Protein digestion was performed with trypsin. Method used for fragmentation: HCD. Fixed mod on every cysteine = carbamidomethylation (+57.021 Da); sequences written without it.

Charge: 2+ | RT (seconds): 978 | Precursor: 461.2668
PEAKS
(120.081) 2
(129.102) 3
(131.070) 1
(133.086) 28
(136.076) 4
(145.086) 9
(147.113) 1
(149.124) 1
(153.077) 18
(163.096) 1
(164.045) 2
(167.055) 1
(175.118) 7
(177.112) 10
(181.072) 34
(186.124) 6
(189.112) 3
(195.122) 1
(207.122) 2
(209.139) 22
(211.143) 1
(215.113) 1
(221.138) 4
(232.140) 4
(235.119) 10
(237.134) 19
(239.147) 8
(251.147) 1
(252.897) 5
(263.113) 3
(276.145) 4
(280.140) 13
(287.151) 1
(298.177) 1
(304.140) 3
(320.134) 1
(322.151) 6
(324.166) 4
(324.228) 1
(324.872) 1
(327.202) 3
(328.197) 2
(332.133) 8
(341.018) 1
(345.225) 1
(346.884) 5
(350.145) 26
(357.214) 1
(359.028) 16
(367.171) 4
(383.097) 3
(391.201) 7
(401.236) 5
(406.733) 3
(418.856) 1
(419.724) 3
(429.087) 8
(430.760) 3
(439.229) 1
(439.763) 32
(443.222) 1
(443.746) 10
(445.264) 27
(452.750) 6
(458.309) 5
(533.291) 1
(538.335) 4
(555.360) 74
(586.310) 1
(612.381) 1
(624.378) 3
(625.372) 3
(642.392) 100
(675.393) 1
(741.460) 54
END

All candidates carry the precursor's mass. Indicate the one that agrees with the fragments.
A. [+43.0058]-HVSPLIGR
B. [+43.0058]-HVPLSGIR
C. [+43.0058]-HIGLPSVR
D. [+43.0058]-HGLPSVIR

Choose A, [+43.0058]-HVSPLIGR.

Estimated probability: 0.99
Fragment ions: a1 153.077; y1 175.118; b1 181.072; internal PL 211.143; y2-NH3 215.113; y2 232.140; b2 280.140; internal SPL 298.177; internal PLI 324.228; y3-NH3 328.197; y3 345.225; b3 367.171; precursor-NH3++ 452.750; y4 458.309; y5-NH3 538.335; y5 555.360; y6-H2O 624.378; y6-NH3 625.372; y6 642.392; y7 741.460